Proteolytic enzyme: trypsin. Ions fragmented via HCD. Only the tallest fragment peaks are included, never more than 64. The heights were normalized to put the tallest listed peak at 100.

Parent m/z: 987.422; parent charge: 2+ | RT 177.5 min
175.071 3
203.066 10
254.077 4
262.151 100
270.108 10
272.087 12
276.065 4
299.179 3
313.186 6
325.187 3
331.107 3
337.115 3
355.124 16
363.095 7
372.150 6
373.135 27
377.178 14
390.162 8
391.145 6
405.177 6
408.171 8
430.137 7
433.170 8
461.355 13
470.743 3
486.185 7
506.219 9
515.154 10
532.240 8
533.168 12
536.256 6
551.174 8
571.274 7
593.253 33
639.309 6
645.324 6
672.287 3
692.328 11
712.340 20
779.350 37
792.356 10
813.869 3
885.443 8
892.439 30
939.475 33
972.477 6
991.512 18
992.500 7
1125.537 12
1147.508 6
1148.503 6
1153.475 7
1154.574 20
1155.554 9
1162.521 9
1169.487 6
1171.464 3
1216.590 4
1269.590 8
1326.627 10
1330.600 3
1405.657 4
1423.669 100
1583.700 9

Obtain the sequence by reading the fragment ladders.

The neutral mass is 1972.829 Da for the 2+ precursor at m/z 987.422.

The y series is read from the C-terminus and starts from water plus a proton (19.018):
y2 262.151: +243.133 = a gap, perhaps D + K, or R + S
y3 377.178: +115.027 = a gap consistent with D
y4 506.219: +129.041 = E
y5 593.253: +87.034 = S
y6 692.328: +99.075 = V
y7 779.350: +87.022 = S
y8 892.439: +113.089 = L/I
y9 991.512: +99.073 = V
y10 1154.574: +163.062 = Y
y11 1269.590: +115.016 = D
y12 1326.627: +57.037 = G
y13 1423.669: +97.042 = P
y14 1583.700: +160.031 = C(+57.02)
What remains between the final y ion and the whole peptide (MH+)? 390.14 = a gap, not read here

With a proton (1.007) as the starting point, the b ladder from the N-terminus reads:
b2 203.066: +202.059 = a gap, perhaps A + M, or D + S
b4 391.145: +188.079 = a gap, perhaps G + M, or S + T
b5 551.174: +160.029 = C(+57.02)

Partial sequence: [202.059][188.079]C[Carbamidomethyl]PGDYVLSVSE[115.027][243.133]. Each L may be isoleucine.

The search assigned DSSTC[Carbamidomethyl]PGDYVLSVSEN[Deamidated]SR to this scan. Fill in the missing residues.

Gap 202.059 -> DS (202.059)
Gap 188.079 -> ST (188.080)
Gap 115.027 -> N[Deamidated] (115.027)
Gap 243.133 -> SR (243.133)
The whole peptide comes to 1972.832 Da, against 1972.829 measured.

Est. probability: 0.99
Matched peaks: 262.151 y2, 1423.669 y13, 779.350 y7, 593.253 y5, 892.439 y8, 373.135 b4-H2O, 712.340 y13++, 1154.574 y10, 991.512 y9, 377.178 y3, 533.168 b5-H2O, 272.087 b3-H2O, 692.328 y6, 792.356 y14++, 1326.627 y12, 203.066 b2, 270.108 int. PGD, 506.219 y4, 1583.700 y14, 433.170 int. PGDY, 532.240 int. PGDYV, 1269.590 y11, 551.174 b5, 430.137 int. C[Carbamidomethyl]PGD, 391.145 b4, 645.324 int. PGDYVL, 1405.657 y13-H2O, 175.071 a2